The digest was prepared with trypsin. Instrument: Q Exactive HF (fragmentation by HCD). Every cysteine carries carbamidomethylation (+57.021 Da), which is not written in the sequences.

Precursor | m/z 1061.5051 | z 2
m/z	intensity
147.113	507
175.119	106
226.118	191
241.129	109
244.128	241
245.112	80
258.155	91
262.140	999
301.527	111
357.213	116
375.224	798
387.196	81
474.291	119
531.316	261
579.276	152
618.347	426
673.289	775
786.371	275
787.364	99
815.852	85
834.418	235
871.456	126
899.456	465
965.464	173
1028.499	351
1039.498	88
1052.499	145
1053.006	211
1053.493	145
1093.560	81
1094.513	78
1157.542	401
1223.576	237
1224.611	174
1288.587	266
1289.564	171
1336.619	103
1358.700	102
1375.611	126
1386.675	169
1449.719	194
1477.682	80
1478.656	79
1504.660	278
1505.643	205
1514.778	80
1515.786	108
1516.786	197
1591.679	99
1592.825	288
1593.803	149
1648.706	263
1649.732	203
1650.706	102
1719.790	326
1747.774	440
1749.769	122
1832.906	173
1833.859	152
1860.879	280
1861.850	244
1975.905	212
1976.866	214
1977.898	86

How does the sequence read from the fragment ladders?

From precursor m/z 1061.5051 and charge 2+, the neutral mass comes to 2120.996 Da.

y series read C-terminus first; origin at water plus a proton (19.018):
y1 147.113: +128.095 = K
y2 262.140: +115.027 = D
y3 375.224: +113.084 = L/I
y4 474.291: +99.067 = V
y5 531.316: +57.025 = G
y6 618.347: +87.031 = S
y8 834.418: +216.071 = a gap that could be D + T, or E + S
y9 965.464: +131.046 = M
y10 1094.513: +129.049 = E
y? 1449.719: +355.206 = an unresolved gap
Subtracting the last y ion from MH+: 672.28 = an unresolved gap

Series: b; read from: N-terminus; start: a proton (1.007):
b2 258.155: +257.148 = a gap that could be E + K, or R + T
b3 387.196: +129.041 = E
b? 673.289: +286.093 = an unresolved gap
b? 786.371: +113.082 = L/I
b? 899.456: +113.085 = L/I
b? 1028.499: +129.043 = E
b? 1157.542: +129.043 = E
b? 1288.587: +131.045 = M
b? 1375.611: +87.024 = S
b? 1504.660: +129.049 = E
b? 1591.679: +87.019 = S
b? 1648.706: +57.027 = G
b? 1747.774: +99.068 = V
Going from the last b ion to the whole peptide (MH+ minus water): 356.22 = an unresolved gap

The steps fix <257.148>E<286.093>LLEEMSESGVLDK, where a mass stands for residues that they leave open. L = Leu or Ile.

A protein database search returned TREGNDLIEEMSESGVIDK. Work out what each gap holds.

- TR: calculated 257.149, observed 257.148
- GND: calculated 286.091, observed 286.093
Whole peptide: calculated 2120.990 Da, measured 2120.996.

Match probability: 99%
Peak labels:
* 147.113 = y1
* 241.129 = b2-17
* 244.128 = y2-18
* 245.112 = y2-17
* 258.155 = b2
* 262.140 = y2
* 357.213 = y3-18
* 375.224 = y3
* 387.196 = b3
* 474.291 = y4
* 531.316 = y5
* 579.276 = b10^2
* 618.347 = y6
* 673.289 = b6
* 786.371 = b7
* 815.852 = b15-18^2
* 834.418 = y8
* 871.456 = a8
* 899.456 = b8
* 965.464 = y9
* 1028.499 = b9
* 1052.499 = parent-18^2
* 1053.006 = parent-18^2 13C
* 1094.513 = y10
* 1157.542 = b10
* 1288.587 = b11
* 1336.619 = y12
* 1375.611 = b12
* 1449.719 = y13
* 1504.660 = b13
* 1591.679 = b14
* 1648.706 = b15
* 1719.790 = a16
* 1747.774 = b16
* 1860.879 = b17
* 1975.905 = b18